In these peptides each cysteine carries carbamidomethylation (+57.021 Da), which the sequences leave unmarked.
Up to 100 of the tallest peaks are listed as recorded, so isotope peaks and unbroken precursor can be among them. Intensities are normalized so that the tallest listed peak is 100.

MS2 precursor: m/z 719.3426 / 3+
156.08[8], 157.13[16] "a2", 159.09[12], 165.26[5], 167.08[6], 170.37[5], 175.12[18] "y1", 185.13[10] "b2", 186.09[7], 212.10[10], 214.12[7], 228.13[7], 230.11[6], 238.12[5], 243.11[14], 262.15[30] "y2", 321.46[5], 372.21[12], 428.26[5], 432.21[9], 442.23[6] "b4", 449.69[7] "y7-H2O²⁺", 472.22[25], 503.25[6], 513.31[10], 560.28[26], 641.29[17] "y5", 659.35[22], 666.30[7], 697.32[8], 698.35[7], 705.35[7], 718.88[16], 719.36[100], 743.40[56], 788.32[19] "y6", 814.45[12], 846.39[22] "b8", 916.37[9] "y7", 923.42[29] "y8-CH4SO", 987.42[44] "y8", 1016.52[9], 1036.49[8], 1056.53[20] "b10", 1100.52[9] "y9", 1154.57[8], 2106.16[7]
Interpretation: LAEQTTSDPLIAQM(+15.99)YTDSR
Chance of being right: 0.99
Precursor error: -2.0 ppm
Share of listed intensity explained: 36%
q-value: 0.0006
Source protein: Methyl-accepting chemotaxis protein Aer (aer, Q9I3F6)
Position in protein: 204-222

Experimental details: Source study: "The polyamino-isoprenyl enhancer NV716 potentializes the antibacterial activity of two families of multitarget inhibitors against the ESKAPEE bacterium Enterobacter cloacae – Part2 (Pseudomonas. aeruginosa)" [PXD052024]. The sample analysed here came from Pseudomonas aeruginosa BWHPSA046. The protein sample was treated with trypsin for digestion. MS/MS acquired on Q Exactive Plus. Where isotope peaks gave a fragment's charge, it was converted to its singly charged m/z.